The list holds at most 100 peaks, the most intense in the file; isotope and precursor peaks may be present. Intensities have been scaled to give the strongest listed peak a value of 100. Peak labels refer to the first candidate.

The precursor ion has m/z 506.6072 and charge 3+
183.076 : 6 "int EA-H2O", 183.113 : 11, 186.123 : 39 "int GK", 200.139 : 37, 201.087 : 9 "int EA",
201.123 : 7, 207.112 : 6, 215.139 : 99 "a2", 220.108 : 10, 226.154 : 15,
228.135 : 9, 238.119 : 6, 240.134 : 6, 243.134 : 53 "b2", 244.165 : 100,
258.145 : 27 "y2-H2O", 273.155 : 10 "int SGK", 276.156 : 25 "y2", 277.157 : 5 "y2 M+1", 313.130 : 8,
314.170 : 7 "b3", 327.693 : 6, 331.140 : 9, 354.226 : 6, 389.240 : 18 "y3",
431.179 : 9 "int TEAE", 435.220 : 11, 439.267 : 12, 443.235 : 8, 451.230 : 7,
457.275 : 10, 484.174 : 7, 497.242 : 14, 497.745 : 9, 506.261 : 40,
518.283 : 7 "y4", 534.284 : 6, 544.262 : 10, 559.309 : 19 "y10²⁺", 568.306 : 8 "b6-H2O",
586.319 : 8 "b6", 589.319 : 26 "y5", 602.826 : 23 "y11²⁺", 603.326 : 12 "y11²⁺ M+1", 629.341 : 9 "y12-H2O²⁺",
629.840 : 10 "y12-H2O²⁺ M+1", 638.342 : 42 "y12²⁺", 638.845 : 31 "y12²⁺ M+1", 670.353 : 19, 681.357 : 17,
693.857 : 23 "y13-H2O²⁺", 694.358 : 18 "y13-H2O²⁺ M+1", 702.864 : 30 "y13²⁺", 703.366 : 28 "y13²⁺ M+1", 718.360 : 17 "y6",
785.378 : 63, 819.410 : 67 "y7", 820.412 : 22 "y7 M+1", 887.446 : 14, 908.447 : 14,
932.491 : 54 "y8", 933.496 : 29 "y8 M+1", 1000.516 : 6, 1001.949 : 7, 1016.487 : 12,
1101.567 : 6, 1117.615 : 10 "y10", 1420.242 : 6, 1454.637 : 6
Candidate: IEASGKLTEAEIEK
Certainty: 99%
Alternatives: none close
Modified residues: none
Molecular formula: C65H112N16O25
Theoretical neutral mass: 1516.7985 Da
Precursor error: +0.9 ppm
Matched intensity: 60%
Bonds covered: 11 of 13
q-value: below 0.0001
Protein's organism: Chlorobaculum tepidum
Order not fixed by the main ion series: G5-K6, E13-K14

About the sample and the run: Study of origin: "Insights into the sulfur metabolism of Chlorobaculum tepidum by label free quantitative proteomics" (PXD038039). The sample was prepared from Chlorobaculum tepidum TLS. Recorded for this sample: material: whole cell lysate; time: 40 hours post incubation. Protein cleavage by trypsin. MS2 fragmentation method: HCD.